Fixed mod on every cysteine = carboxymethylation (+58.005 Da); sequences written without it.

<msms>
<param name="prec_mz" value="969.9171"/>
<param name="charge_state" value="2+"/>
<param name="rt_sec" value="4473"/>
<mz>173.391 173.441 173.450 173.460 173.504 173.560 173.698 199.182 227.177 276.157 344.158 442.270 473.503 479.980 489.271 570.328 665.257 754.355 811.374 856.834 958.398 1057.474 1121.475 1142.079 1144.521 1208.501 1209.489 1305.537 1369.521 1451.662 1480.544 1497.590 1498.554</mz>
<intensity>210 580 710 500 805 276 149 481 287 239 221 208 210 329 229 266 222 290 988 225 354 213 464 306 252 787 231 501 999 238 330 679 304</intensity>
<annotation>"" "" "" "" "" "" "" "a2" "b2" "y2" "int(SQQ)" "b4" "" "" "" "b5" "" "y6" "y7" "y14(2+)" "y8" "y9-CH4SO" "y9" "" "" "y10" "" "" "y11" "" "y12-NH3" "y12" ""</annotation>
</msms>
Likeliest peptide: LLSQQCSYM(ox)GGCFLEK
Posterior probability: 99%
Calculated mass: 1937.8209 Da; Bond coverage: 9 of 15; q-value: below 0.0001; Observed mass: 1937.820 Da

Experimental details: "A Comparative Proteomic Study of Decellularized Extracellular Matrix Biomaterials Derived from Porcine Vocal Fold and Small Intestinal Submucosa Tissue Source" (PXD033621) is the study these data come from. Sample organism: Sus scrofa. Sample conditions: material: vocal fold; treatment: native (not decellularized). Protein digestion was performed with trypsin. Spectra were acquired on Orbitrap Fusion.